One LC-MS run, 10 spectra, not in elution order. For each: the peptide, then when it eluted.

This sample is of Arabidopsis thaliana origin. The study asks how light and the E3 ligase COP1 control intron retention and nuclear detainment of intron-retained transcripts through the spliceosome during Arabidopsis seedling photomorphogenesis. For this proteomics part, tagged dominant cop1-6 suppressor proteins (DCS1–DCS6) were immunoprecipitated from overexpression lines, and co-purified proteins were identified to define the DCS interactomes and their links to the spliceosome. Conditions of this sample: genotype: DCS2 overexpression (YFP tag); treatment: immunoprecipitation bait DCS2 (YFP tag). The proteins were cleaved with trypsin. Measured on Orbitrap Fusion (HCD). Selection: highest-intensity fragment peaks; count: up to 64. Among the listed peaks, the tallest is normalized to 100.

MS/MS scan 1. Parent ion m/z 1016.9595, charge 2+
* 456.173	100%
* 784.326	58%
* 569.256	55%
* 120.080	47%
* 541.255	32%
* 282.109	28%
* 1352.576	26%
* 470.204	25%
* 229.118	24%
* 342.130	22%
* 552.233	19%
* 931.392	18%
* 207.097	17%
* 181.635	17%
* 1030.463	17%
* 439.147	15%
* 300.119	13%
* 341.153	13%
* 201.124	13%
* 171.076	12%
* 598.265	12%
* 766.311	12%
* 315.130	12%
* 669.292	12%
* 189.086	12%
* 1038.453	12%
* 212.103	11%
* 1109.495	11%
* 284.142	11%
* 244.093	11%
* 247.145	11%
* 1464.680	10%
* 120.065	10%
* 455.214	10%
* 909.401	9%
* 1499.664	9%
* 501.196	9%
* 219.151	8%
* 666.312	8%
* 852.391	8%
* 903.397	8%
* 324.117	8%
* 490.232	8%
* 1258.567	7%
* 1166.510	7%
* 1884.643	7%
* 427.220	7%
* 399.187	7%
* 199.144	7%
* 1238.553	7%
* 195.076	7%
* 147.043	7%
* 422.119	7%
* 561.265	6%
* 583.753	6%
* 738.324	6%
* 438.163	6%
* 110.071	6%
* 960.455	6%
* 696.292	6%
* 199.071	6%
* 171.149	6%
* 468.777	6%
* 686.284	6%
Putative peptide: NPEDIPWGEAGADFVVEST (secure, 99%)
Peak annotations:
120.065  y1+
207.097  y2+
1464.680  y14+
212.103  b2+
456.173  b4+
569.256  b5+
666.312  b6+
852.391  b7+
909.401  b8+
1038.453  b9+
1109.495  b10+
1166.510  b11+
1352.576  b13+
189.086  y2-H2O+
195.076  b2-NH3+
324.117  b3-NH3+
438.163  b4-H2O+
439.147  b4-NH3+
552.233  b5-NH3+
171.149  internal VV-CO
199.144  internal VV
201.124  internal DI-CO
219.151  internal FV-CO
229.118  internal DI
244.093  internal GAD
247.145  internal FV
284.142  internal PW
315.130  internal GEAG
342.130  internal PED
455.214  internal PEDI
470.204  internal PWGE
598.265  internal PWGEAG
120.080  imm F
Elution time: 110.6 minutes

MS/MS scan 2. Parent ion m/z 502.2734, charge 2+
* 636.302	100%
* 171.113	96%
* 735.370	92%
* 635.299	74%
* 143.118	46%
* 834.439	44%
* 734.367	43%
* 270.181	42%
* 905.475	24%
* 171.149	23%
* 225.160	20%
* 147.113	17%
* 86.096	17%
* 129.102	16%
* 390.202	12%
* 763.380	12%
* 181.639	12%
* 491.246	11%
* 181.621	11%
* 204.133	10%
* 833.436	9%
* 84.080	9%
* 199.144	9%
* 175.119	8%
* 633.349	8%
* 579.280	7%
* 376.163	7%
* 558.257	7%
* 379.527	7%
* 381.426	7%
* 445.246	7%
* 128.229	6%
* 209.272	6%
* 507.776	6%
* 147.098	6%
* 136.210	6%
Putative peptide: VAVVGSTGEGK (secure, 99%)
Peak annotations:
147.113  y1+
204.133  y2+
390.202  y4+
491.246  y5+
635.299  y7+
734.367  y8+
833.436  y9+
171.113  b2+
270.181  b3+
129.102  y1-H2O+
143.118  a2+
171.149  internal VV-CO
199.144  internal VV
84.080  imm K-NH3
Elution time: 21.1 minutes

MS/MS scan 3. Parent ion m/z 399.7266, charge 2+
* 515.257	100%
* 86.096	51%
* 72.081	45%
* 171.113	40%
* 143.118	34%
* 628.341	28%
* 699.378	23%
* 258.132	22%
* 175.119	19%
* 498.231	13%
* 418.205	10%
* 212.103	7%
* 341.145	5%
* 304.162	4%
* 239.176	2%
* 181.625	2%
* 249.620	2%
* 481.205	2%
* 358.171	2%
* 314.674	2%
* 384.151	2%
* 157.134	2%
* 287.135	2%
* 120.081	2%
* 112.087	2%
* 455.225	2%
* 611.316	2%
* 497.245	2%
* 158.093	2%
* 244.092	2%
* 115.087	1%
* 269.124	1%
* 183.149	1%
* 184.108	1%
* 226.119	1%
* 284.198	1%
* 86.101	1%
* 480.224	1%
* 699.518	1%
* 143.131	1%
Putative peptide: VALPNER (secure, 99%)
Peak annotations:
175.119  y1+
304.162  y2+
418.205  y3+
515.257  y4+
258.132  y4++
628.341  y5+
314.674  y5++
699.378  y6+
171.113  b2+
284.198  b3+
158.093  y1-NH3+
287.135  y2-NH3+
497.245  y4-H2O+
498.231  y4-NH3+
249.620  y4-NH3++
611.316  y5-NH3+
143.118  a2+
184.108  internal PN-CO
212.103  internal PN
244.092  internal NE
341.145  internal PNE
72.081  imm V
86.096  imm L/I
112.087  imm R-NH3
Elution time: 27.6 minutes

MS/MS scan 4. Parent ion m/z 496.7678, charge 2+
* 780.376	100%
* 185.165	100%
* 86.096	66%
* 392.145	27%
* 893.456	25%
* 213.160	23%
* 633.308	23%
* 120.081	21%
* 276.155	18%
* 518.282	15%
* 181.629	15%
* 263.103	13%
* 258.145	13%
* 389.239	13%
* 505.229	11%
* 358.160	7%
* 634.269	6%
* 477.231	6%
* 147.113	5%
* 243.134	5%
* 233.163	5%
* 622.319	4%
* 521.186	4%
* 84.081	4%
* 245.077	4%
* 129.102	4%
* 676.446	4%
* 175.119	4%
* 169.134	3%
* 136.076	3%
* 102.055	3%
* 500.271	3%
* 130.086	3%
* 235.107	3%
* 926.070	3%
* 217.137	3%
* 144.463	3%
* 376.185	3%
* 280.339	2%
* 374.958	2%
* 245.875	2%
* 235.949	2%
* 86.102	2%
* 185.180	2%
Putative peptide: VLFDEIEK (secure, 99%)
Peak annotations:
147.113  y1+
276.155  y2+
389.239  y3+
518.282  y4+
633.308  y5+
780.376  y6+
893.456  y7+
213.160  b2+
129.102  y1-H2O+
130.086  y1-NH3+
258.145  y2-H2O+
500.271  y4-H2O+
185.165  a2+
235.107  internal FD-CO
243.134  internal EI
245.077  internal DE
263.103  internal FD
358.160  internal DEI
376.185  internal LFD
392.145  internal FDE
505.229  internal LFDE
84.081  imm K-NH3
86.096  imm L/I
102.055  imm E
120.081  imm F
Elution time: 65.7 minutes

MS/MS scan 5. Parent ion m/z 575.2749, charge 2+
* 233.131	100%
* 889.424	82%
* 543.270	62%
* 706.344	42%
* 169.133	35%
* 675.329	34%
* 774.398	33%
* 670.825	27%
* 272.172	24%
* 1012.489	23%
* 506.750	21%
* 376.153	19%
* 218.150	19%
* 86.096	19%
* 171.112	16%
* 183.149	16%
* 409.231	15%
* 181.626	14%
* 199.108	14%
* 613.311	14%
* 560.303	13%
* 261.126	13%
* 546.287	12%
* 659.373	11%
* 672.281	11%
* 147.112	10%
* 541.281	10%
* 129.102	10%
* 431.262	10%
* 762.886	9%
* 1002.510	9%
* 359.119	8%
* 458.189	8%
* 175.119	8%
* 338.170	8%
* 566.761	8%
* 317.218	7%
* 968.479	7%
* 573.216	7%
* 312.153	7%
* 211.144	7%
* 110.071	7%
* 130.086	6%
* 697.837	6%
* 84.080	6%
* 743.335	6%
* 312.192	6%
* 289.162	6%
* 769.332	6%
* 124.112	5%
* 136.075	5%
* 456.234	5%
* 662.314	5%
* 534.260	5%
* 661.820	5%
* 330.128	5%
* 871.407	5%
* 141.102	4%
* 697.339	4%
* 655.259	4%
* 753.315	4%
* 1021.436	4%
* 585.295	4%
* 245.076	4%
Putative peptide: M(+15.99)IDVDENVAK (secure, 99%)
Peak annotations:
147.112  y1+
218.150  y2+
317.218  y3+
431.262  y4+
560.303  y5+
675.329  y6+
338.170  y6++
774.398  y7+
889.424  y8+
1002.510  y9+
261.126  b2+
376.153  b3+
129.102  y1-H2O+
130.086  y1-NH3+
871.407  y8-H2O+
312.153  b3-CH4SO+
769.332  b7-CH4SO+
233.131  a2+
566.761  parent-NH3++
171.112  internal VA
245.076  internal DE
330.128  internal DVD
359.119  internal DEN
458.189  internal VDEN
84.080  imm K-NH3
86.096  imm L/I
Elution time: 35.6 minutes

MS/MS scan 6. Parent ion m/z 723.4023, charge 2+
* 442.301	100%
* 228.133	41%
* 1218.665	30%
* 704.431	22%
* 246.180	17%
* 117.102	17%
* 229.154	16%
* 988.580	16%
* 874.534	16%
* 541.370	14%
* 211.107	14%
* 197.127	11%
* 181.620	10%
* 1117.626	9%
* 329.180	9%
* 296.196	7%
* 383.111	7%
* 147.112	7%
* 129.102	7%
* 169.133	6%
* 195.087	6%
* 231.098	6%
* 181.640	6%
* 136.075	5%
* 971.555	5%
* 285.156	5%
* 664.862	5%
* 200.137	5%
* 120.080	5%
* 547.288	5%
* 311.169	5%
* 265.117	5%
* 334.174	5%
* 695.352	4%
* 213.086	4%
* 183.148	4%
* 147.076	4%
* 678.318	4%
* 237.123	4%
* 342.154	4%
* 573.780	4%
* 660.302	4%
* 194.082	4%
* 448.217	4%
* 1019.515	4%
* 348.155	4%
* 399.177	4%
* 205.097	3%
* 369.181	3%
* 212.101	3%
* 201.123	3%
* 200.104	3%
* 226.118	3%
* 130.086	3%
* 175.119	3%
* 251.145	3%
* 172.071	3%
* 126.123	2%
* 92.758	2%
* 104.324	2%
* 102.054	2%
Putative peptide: VQTENGLYVPVVK (secure, 99%)
Peak annotations:
147.112  y1+
246.180  y2+
442.301  y4+
541.370  y5+
704.431  y6+
874.534  y8+
988.580  y9+
1117.626  y10+
1218.665  y11+
228.133  b2+
329.180  b3+
129.102  y1-H2O+
130.086  y1-NH3+
229.154  y2-NH3+
971.555  y9-NH3+
664.862  y12-H2O++
211.107  b2-NH3+
311.169  b3-H2O+
200.137  a2+
169.133  internal VP-CO
172.071  internal NG
197.127  internal VP
213.086  internal TE-H2O
231.098  internal TE
285.156  internal NGL
296.196  internal VPV
334.174  internal GLY
448.217  internal NGLY
102.054  imm E
136.075  imm Y
Elution time: 69.8 minutes

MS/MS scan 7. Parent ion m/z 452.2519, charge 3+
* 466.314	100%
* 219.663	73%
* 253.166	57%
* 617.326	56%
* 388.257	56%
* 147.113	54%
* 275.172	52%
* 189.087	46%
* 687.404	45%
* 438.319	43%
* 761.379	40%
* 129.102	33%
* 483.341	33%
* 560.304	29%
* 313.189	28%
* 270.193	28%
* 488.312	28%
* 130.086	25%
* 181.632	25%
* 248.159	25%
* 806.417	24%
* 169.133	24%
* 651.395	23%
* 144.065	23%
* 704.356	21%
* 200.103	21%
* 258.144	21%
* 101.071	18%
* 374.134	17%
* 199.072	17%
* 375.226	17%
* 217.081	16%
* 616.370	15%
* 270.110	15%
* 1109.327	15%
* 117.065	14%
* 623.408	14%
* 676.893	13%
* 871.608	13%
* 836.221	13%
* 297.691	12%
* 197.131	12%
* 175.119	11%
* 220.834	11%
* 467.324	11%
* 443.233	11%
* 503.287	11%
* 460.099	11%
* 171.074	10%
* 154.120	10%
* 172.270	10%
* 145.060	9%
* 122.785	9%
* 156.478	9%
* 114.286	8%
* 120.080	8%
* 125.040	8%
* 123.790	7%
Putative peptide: LRPVQGSGGDIGAK (secure, 99%)
Peak annotations:
147.113  y1+
275.172  y3+
388.257  y4+
503.287  y5+
560.304  y6+
617.326  y7+
704.356  y8+
761.379  y9+
270.193  b2+
466.314  b4+
297.691  b5++
651.395  b6+
129.102  y1-H2O+
130.086  y1-NH3+
258.144  y3-NH3+
253.166  b2-NH3+
175.119  b3-H2O++
438.319  a4+
117.065  internal GS-CO
145.060  internal GS
169.133  internal PV-CO
197.131  internal PV
101.071  imm Q
Elution time: 23.8 minutes

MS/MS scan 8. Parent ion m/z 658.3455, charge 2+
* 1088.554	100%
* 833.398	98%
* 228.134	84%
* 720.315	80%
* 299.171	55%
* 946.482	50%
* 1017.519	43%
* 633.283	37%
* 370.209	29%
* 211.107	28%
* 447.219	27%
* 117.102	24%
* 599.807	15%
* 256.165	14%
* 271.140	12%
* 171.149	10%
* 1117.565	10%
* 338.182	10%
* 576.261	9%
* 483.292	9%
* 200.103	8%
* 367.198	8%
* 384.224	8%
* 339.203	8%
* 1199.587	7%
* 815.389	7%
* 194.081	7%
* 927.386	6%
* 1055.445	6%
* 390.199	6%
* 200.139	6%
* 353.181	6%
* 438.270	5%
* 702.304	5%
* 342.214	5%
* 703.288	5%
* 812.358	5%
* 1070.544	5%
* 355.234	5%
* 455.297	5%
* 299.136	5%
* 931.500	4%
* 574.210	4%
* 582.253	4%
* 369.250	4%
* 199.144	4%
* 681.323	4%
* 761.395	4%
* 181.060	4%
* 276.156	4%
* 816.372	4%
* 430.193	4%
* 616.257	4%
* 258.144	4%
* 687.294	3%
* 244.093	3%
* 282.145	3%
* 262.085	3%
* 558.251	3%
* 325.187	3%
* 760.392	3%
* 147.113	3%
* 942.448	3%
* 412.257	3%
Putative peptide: VQAAILSGEGNEK (secure, 99%)
Peak annotations:
147.113  y1+
276.156  y2+
390.199  y3+
447.219  y4+
576.261  y5+
633.283  y6+
720.315  y7+
833.398  y8+
946.482  y9+
1017.519  y10+
1088.554  y11+
228.134  b2+
299.171  b3+
370.209  b4+
483.292  b5+
258.144  y2-H2O+
430.193  y4-NH3+
558.251  y5-H2O+
616.257  y6-NH3+
702.304  y7-H2O+
703.288  y7-NH3+
815.389  y8-H2O+
816.372  y8-NH3+
1070.544  y11-H2O+
1199.587  y12-NH3+
599.807  y12-H2O++
211.107  b2-NH3+
282.145  b3-NH3+
353.181  b4-NH3+
200.139  a2+
342.214  a4+
455.297  a5+
200.103  internal QA
244.093  internal NE
256.165  internal AAI
271.140  internal QAA
369.250  internal AAIL
384.224  internal QAAI
Elution time: 38.1 minutes

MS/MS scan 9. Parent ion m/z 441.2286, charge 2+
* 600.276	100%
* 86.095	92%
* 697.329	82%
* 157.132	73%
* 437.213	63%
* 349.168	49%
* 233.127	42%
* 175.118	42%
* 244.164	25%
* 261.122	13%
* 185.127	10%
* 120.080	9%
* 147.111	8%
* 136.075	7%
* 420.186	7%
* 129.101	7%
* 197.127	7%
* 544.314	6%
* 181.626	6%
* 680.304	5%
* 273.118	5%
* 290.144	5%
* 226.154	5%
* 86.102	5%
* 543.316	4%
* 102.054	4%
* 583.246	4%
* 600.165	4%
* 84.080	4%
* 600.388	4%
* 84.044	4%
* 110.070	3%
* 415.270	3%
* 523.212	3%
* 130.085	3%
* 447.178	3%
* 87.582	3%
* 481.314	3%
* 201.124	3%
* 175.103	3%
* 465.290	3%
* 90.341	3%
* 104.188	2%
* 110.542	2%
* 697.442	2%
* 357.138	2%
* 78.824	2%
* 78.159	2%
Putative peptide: ALPYFDR (secure, 99%)
Peak annotations:
175.118  y1+
290.144  y2+
437.213  y3+
600.276  y4+
697.329  y5+
349.168  y5++
185.127  b2+
273.118  y2-NH3+
420.186  y3-NH3+
583.246  y4-NH3+
680.304  y5-NH3+
157.132  a2+
233.127  internal PY-CO
261.122  internal PY
86.095  imm L/I
120.080  imm F
136.075  imm Y
Elution time: 57.9 minutes

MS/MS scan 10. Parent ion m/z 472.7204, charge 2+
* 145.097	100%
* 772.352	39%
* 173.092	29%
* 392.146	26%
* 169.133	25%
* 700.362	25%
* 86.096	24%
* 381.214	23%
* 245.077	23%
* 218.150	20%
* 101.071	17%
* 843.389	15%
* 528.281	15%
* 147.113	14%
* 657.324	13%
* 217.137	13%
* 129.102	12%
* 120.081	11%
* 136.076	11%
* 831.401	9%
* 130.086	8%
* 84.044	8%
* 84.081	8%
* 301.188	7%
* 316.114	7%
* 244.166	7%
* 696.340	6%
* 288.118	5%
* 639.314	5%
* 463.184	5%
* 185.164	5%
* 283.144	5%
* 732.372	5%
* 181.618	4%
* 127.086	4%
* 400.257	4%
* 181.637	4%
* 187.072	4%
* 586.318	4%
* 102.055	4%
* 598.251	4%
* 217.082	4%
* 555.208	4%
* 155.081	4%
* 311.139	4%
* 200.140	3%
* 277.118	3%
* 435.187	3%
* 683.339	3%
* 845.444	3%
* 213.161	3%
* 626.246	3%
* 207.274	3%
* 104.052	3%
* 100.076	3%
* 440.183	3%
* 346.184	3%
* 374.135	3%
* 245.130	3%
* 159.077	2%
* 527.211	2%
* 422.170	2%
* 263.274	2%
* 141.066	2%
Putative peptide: TADEFYAK (secure, 99%)
Peak annotations:
147.113  y1+
218.150  y2+
381.214  y3+
528.281  y4+
657.324  y5+
772.352  y6+
843.389  y7+
173.092  b2+
288.118  b3+
129.102  y1-H2O+
130.086  y1-NH3+
200.140  y2-H2O+
639.314  y5-H2O+
155.081  b2-H2O+
145.097  a2+
159.077  internal AD-CO
187.072  internal AD
217.082  internal DE-CO
245.077  internal DE
277.118  internal EF
283.144  internal FY-CO
311.139  internal FY
316.114  internal ADE
374.135  internal DEF-H2O
392.146  internal DEF
422.170  internal EFY-H2O
440.183  internal EFY
463.184  internal ADEF
555.208  internal DEFY
84.044  imm E-H2O
84.081  imm K-NH3
102.055  imm E
120.081  imm F
136.076  imm Y
Elution time: 27.9 minutes